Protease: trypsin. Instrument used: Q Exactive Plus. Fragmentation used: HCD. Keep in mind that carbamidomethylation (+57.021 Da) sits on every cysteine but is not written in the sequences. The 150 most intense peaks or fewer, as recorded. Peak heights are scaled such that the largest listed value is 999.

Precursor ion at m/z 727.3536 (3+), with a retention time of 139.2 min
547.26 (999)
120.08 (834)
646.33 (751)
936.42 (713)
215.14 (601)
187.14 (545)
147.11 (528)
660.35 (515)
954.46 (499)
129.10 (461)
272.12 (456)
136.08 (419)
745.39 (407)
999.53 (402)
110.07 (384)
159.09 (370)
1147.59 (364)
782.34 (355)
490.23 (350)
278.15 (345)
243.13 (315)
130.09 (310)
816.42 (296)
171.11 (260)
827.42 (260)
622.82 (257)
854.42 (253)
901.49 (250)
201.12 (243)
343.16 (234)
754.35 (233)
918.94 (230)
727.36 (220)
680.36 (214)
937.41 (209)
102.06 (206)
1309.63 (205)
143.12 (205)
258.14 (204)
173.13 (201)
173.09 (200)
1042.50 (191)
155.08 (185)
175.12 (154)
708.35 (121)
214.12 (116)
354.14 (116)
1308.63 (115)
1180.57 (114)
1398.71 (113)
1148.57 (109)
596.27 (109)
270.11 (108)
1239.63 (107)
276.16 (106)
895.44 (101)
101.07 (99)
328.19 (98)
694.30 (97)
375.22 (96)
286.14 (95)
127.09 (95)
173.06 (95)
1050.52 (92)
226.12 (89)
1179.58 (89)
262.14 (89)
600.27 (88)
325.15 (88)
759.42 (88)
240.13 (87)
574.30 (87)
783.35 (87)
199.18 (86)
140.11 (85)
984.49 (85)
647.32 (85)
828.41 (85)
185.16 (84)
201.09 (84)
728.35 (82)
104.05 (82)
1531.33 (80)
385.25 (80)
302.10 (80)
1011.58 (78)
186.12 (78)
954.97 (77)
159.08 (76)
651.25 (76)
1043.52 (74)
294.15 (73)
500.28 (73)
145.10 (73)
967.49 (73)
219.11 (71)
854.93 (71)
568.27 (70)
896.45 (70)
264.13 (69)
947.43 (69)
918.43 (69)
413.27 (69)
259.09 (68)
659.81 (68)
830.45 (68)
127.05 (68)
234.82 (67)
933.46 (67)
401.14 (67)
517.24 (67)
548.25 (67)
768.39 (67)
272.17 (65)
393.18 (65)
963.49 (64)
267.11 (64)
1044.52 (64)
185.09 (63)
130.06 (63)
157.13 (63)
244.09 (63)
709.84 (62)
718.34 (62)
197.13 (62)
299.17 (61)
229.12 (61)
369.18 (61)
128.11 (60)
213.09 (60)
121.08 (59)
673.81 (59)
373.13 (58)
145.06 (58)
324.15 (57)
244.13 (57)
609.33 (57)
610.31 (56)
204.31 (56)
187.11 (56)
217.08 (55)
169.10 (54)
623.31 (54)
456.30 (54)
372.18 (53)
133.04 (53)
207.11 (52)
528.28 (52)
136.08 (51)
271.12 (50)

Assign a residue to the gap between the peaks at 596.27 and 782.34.
A gap of 186.07 fits tryptophan (W), residue mass 186.08.

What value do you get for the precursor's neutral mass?
From (m/z − 1.00728) × 3 we get 2179.039 Da.

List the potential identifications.
  IETDHWPGPPSFAVVGPDMK, probability 99%

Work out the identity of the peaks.
mz,ion
147.11,y1
278.15,y2
393.18,y3
490.23,y4
547.26,y5
646.33,y6
745.39,y7
816.42,y8
963.49,y9
1050.52,y10
1147.59,y11
574.30,y11²⁺
622.82,y12²⁺
1398.71,y14
918.94,y17²⁺
243.13,b2
596.27,b5
782.34,b6
936.42,b8
517.24,b9²⁺
718.34,b13²⁺
129.10,y1-H2O
130.09,y1-NH3
600.27,b11-H2O²⁺
673.81,b12-H2O²⁺
215.14,a2
568.27,a5
754.35,a6
727.36,prec³⁺
127.09,internal PG-CO
143.12,internal AV-CO
155.08,internal PG
171.11,internal AV
185.09,internal PS
213.09,internal PD
217.08,internal TD
219.11,internal FA
270.11,internal GPD
324.15,internal HW
354.14,internal TDH
102.06,E immonium
104.05,M immonium
110.07,H immonium
120.08,F immonium
159.09,W immonium
121.08,F immonium+i
647.32,y6+i
783.35,b6+i
937.41,b8+i

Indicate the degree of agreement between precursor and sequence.
Taking 727.3542 as the calculated m/z, the error equals -0.9 ppm.

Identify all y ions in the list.
y1, y2, y3, y4, y5, y6, y7, y8, y9, y10, y11, y12, y14 and y17.